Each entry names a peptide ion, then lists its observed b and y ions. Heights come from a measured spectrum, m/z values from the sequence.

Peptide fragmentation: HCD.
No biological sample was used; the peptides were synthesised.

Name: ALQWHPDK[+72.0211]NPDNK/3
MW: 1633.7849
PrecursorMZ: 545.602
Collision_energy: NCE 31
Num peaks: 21
147.113 100 y1
185.128 64 b2
237.121 14 y4²⁺
261.156 53 y2
294.143 3 y5²⁺
313.187 14 b3
367.193 4 b6²⁺
376.183 5 y3
473.235 48 y4
568.770 39 y9²⁺
587.278 29 y5
636.325 7 b5
661.810 14 y10²⁺
725.839 7 y11²⁺
733.378 12 b6
782.381 3 y12²⁺
787.394 13 y6
902.421 10 y7
999.474 77 y8
1136.533 8 y9
1322.612 1 y10

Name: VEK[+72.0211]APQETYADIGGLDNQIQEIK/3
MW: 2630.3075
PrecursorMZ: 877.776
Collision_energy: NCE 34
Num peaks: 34
147.113 37 y1
229.118 16 b2
260.197 23 y2
363.195 4 b6²⁺
389.239 17 y3
427.716 6 b7²⁺
429.234 54 b3
478.240 7 b8²⁺
500.271 56 b4
517.298 39 y4
597.324 3 b5
630.382 28 y5
664.364 2 y12²⁺
709.346 4 b12²⁺
725.383 10 b6
758.441 9 y6
854.425 18 b7
872.484 26 y7
937.444 24 b17²⁺
955.473 23 b8
987.511 54 y8
1001.474 4 b18²⁺
1058.016 3 b19²⁺
1066.529 2 y19²⁺
1100.595 6 y9
1118.536 8 b9
1157.616 30 y10
1189.573 5 b10
1214.638 100 y11
1304.600 15 b11
1327.722 10 y12
1442.749 12 y13
1513.786 9 y14
1676.849 3 y15

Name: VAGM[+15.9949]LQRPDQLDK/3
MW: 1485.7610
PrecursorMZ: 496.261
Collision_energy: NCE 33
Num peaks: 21
147.113 91 y1
171.113 52 b2
228.134 18 b3
262.140 75 y2
375.170 4 b4
375.224 19 y3
436.235 7 y7²⁺
500.265 12 y8²⁺
503.282 35 y4
556.807 34 y9²⁺
613.322 5 b11²⁺
616.312 4 b6
618.309 7 y5
630.324 8 y10²⁺
658.835 100 y11²⁺
694.354 62 y12²⁺
715.362 30 y6
772.413 10 b7
871.463 13 y7
999.522 13 y8
1112.606 15 y9

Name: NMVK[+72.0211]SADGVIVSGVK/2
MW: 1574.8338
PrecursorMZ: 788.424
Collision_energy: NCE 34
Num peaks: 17
147.113 21 y1
246.091 77 b2
303.203 13 y3
345.159 64 b3
390.235 39 y4
489.303 33 y5
545.275 6 b4
602.387 26 y6
616.348 4 y12²⁺
632.307 5 b5
701.456 5 y7
758.477 33 y8
873.504 24 y9
944.541 37 y10
1031.573 100 y11
1231.689 66 y12
1330.758 23 y13

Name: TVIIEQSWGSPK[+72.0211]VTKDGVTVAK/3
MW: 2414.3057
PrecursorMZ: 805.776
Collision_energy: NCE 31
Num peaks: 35
147.113 36 y1
159.113 1 y3²⁺
201.123 100 b2
218.150 12 y2
314.207 45 b3
317.218 10 y3
409.243 1 y8²⁺
418.266 13 y4
427.292 6 b4
459.766 1 y9²⁺
556.334 3 b5
574.356 8 y6
657.885 29 y12²⁺
684.393 15 b6
689.383 10 y7
701.401 7 y13²⁺
729.912 23 y14²⁺
749.401 12 b13²⁺
771.425 6 b7
822.951 8 y15²⁺
866.467 17 y16²⁺
921.486 2 b16²⁺
930.497 5 y17²⁺
995.018 13 y18²⁺
999.531 2 b18²⁺
1014.525 3 b9
1017.594 6 y10
1099.589 2 b20²⁺
1101.557 7 b10
1108.102 4 y20²⁺
1198.610 4 b11
1314.763 8 y12
1398.726 5 b12
1458.816 14 y14
1731.928 1 y16

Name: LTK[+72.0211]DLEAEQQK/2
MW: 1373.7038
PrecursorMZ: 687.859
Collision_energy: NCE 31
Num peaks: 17
147.113 100 y1
215.139 14 b2
275.171 43 y2
403.230 11 y3
415.255 27 b3
423.222 2 y7²⁺
480.735 3 y8²⁺
530.282 9 b4
532.273 6 y4
603.310 5 y5
732.352 6 y6
845.436 13 y7
960.463 24 y8
972.488 2 b8
1160.579 8 y9
1228.606 2 b10
1261.627 2 y10

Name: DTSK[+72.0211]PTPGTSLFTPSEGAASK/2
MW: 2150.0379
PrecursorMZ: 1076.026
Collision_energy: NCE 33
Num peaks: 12
147.113 26 y1
217.082 32 b2
234.145 13 y2
433.241 13 y5
562.283 17 y6
725.365 50 y15²⁺
746.368 100 y8
847.416 43 y9
994.484 34 y10
1194.600 23 y12
1449.722 81 y15
1647.822 46 y17

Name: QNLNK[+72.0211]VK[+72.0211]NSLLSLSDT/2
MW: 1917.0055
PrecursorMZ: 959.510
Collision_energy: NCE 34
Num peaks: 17
120.066 22 y1
235.092 28 y2
243.109 32 b2
356.193 29 b3
435.209 21 y4
470.236 29 b4
522.241 14 y5
542.293 49 b8²⁺
585.809 67 b9²⁺
635.325 16 y6
642.351 9 b10²⁺
670.352 56 b5
769.420 100 b6
969.536 36 b7
1083.579 15 b8
1170.611 22 b9
1283.695 9 b10

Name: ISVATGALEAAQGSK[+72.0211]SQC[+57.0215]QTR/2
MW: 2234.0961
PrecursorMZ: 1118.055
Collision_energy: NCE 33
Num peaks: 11
175.119 77 y1
201.123 65 b2
276.167 52 y2
300.192 33 b3
371.229 25 b4
404.225 64 y3
600.335 53 b7
713.419 14 b8
842.462 18 b9
1123.516 100 y9
1763.834 41 y16

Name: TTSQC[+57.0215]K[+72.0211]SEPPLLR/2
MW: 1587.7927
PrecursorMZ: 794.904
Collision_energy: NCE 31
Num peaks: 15
175.119 88 y1
203.103 29 b2
288.203 7 y2
290.135 1 b3
389.674 4 b6²⁺
401.287 2 y3
406.237 16 y7²⁺
418.193 12 b4
498.340 6 y4
594.764 6 b10²⁺
595.393 100 y5
724.435 21 y6
811.467 35 y7
994.415 3 b8
1011.583 7 y8

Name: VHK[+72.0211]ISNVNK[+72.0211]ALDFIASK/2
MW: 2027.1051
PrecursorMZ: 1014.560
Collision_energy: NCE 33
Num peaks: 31
147.113 8 y1
234.145 16 y2
237.135 85 b2
305.182 25 y3
418.266 12 y4
437.251 100 b3
550.335 16 b4
565.334 16 y5
582.822 12 b9²⁺
618.341 4 b10²⁺
637.367 4 b5
680.361 14 y6
732.396 3 b12²⁺
751.410 9 b6
793.445 9 y7
850.478 14 b7
864.483 11 y8
964.521 7 b8
965.026 3 y16²⁺
1064.599 7 y9
1164.637 8 b9
1178.642 8 y10
1235.674 6 b10
1277.710 4 y11
1348.758 3 b11
1391.753 4 y12
1463.785 5 b12
1478.785 16 y13
1591.869 13 y14
1610.854 5 b13
1791.985 7 y15

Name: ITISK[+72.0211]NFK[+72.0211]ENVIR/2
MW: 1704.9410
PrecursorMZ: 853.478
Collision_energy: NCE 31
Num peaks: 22
175.119 100 y1
215.139 77 b2
288.203 40 y2
328.223 3 b3
387.271 24 y3
415.255 11 b4
415.740 3 y6²⁺
501.314 23 y4
546.296 23 y8²⁺
615.371 6 b5
630.357 57 y5
646.354 6 y9²⁺
689.870 1 y10²⁺
766.422 2 b12²⁺
830.473 41 y6
876.483 4 b7
977.541 29 y7
1091.584 65 y8
1205.641 1 b9
1291.700 37 y9
1378.733 69 y10
1491.817 16 y11